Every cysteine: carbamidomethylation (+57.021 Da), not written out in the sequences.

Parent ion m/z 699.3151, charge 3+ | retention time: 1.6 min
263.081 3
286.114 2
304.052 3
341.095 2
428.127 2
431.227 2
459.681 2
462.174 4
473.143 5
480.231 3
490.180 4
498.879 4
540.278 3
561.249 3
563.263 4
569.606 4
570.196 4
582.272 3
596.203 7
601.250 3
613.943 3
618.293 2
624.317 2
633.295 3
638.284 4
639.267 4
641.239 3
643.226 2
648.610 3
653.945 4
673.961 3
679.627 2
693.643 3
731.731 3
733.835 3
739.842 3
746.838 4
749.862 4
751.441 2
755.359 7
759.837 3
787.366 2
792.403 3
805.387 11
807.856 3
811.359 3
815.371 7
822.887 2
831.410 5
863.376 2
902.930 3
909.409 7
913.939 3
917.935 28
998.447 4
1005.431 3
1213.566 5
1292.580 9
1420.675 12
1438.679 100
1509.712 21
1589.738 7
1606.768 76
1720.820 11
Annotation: {"y7": 815.371, "y11": 1213.566, "y13": 1438.679, "y14": 1509.712, "y14²⁺": 755.359, "y15": 1606.768, "y16": 1720.820, "y17²⁺": 917.935, "y5-H2O": 540.278, "y13-H2O": 1420.675, "y14-NH3²⁺": 746.838, "y15-NH3": 1589.738, "y17-NH3²⁺": 909.409, "b4-NH3": 473.143, "b5-NH3": 570.196, "b6-NH3": 641.239, "parent-NH3³⁺": 693.643, "internal PQQGGR": 624.317}
Best candidate: TCNNPAPQQGGRPCQGPEK
Confidence: 0.90
Could also be: none close
Modifications: only the fixed ones
Monoisotopic mass: 2094.9324 Da
Precursor mass error: -4.2 ppm
Explained intensity: 66%
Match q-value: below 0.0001
Order not fixed by the main ion series: T1-C2, P7-Q8, Q9-R12, P13-K19

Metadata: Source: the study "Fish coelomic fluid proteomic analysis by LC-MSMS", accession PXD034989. Digestion was done with trypsin. Source instrument: timsTOF Pro.